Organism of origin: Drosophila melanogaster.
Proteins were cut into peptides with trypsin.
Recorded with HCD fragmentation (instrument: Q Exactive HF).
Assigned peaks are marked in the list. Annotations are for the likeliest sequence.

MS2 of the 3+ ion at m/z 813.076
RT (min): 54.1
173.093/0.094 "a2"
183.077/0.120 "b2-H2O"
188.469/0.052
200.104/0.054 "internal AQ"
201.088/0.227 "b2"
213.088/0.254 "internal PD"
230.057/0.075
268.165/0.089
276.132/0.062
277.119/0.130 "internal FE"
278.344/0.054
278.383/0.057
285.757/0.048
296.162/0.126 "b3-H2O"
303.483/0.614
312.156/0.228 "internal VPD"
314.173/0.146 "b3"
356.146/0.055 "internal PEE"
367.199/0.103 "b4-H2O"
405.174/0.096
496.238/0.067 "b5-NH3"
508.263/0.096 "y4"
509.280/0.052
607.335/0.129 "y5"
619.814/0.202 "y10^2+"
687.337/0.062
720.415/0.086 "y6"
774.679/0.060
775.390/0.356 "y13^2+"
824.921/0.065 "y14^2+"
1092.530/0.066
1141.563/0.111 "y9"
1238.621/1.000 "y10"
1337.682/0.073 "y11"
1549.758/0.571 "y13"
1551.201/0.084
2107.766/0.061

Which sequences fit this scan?
EAIAQFEVPDVPEEYIVHSHK
ID confidence: 99%

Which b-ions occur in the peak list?
b2 and b3.

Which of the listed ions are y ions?
y4, y5, y6, y9, y10, y11, y13 and y14.

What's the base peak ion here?
Assignment for m/z 1238.621: y10, i.e. the last 10 residues (PEEYIVHSHK), charge 1+.

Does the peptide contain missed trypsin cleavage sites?
Missed cleavages: none.